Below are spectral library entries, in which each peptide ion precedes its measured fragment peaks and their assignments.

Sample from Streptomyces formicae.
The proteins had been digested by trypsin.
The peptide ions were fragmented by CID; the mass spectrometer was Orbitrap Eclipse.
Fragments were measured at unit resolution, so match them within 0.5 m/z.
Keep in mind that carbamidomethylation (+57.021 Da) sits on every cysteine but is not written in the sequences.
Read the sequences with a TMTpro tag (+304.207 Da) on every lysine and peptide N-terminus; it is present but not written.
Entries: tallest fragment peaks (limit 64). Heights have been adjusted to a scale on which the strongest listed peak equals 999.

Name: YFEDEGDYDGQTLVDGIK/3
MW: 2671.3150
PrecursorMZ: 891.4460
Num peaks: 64
451.35 999 y1
452.23 74 y1 M+1
564.39 165 y2
621.41 277 y3
693.46 48
736.51 547 y4
737.27 53
737.59 53
744.59 47
770.30 49
799.00 48
816.21 53
818.18 56
824.72 67
830.74 46
833.24 45
835.47 291 y5
836.51 136 y5 M+1
847.46 59
853.77 255 b12-H2O^2+
854.33 262
855.81 50
856.25 71
856.65 103
862.75 263 b12^2+
863.39 191
870.70 48
873.40 317
873.97 59
874.44 46
879.43 120
901.76 67
910.31 299
910.84 312 b13-H2O^2+
911.40 112
919.44 126 b13^2+
919.89 88
959.85 89 b14-H2O^2+
960.41 128
968.84 546 b14^2+
969.40 441
969.83 68
988.57 48 b5
989.37 45
1017.45 92 a6 or b15-H2O^2+
1017.94 107
1026.90 79 b15^2+
1040.41 49
1045.99 57 b16-H2O^2+
1046.39 82
1055.00 419 b16^2+
1055.48 203
1055.88 73
1097.40 125
1097.99 121
1111.49 964 b17^2+
1111.99 699
1112.48 106
1113.24 46
1160.44 91 b7
1323.53 100 b8
1438.66 83 b9
1623.59 113 b11
1624.60 61 b11 M+1
Confidence: 99%